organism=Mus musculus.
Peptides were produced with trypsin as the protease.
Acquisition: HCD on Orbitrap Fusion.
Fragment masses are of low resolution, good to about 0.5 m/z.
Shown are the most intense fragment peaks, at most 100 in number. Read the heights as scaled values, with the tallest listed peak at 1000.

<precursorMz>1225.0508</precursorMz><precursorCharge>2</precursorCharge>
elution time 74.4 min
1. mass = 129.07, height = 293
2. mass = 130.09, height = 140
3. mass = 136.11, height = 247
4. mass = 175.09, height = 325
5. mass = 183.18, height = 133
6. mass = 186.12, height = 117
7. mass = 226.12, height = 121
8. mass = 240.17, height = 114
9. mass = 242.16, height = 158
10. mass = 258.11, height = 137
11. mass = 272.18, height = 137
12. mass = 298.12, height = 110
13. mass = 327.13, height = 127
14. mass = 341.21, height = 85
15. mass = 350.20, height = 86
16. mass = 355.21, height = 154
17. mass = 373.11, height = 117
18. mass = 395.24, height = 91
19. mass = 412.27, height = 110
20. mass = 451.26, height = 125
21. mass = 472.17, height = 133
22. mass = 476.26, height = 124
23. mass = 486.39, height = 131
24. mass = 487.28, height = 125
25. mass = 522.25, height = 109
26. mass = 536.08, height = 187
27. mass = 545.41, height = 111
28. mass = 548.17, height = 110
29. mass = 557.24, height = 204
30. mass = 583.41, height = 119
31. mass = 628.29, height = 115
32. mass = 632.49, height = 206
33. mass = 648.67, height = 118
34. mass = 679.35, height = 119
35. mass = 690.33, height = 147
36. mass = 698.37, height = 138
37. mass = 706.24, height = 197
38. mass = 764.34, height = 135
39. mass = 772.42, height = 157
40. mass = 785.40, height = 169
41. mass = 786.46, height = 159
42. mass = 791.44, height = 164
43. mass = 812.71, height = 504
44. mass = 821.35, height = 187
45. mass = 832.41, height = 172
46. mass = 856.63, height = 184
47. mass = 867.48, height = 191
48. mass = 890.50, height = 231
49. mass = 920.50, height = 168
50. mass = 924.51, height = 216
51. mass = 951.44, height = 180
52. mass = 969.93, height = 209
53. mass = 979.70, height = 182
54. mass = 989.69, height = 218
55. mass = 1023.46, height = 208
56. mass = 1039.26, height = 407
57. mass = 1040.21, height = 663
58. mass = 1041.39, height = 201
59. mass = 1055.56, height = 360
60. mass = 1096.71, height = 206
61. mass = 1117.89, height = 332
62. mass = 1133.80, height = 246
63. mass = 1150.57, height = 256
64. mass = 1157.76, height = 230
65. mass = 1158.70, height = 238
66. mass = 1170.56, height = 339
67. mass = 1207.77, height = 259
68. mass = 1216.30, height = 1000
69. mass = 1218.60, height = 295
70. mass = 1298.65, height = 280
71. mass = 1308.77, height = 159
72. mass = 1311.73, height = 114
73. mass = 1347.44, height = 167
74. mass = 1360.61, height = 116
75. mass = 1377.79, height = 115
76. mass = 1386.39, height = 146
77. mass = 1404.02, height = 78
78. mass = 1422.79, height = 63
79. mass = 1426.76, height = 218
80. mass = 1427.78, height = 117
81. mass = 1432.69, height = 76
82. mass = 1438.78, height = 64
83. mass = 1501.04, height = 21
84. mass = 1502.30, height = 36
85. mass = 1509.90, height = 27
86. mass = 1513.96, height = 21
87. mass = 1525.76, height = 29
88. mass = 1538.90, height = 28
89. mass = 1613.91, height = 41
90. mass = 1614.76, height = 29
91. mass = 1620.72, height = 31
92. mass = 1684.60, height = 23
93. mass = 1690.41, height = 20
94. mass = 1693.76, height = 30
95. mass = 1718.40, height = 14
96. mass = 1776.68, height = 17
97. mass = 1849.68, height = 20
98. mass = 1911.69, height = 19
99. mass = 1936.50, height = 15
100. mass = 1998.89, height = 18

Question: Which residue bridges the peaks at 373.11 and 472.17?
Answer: Gap of 99.06 observed, consistent with residue mass 99.07 for valine (V).

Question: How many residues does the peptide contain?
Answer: Peptide length = 22 residues.

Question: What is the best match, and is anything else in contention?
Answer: EAGDVCYADVQKDGMGMVEYLR
Confidence: very high, 99%
Could also be: none

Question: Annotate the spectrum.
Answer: 136.11 -> imm. Y; 175.09 -> y1+; 183.18 -> b2-H2O+; 240.17 -> b3-H2O+; 258.11 -> b3+; 355.21 -> b4-H2O+; 373.11 -> b4+; 451.26 -> y3+; 472.17 -> b5+; 557.24 -> b6-H2O+; 679.35 -> y5+; 791.44 -> b8-H2O+; 856.63 -> y15++; 867.48 -> y7+; 924.51 -> b9+; 989.69 -> y17++; 1023.46 -> b10+; 1039.26 -> y18++; 1055.56 -> y9+; 1096.71 -> y19++; 1170.56 -> y10+; 1216.30 -> p-H2O++; 1298.65 -> y11+; 1426.76 -> y12+; 1427.78 -> y12+ iso1; 1525.76 -> y13+; 1693.76 -> y15-H2O+; 1998.89 -> b19+

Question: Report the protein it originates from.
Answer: Serine/arginine-rich splicing factor 9 (Srsf9, Q9D0B0), residues 134 to 155.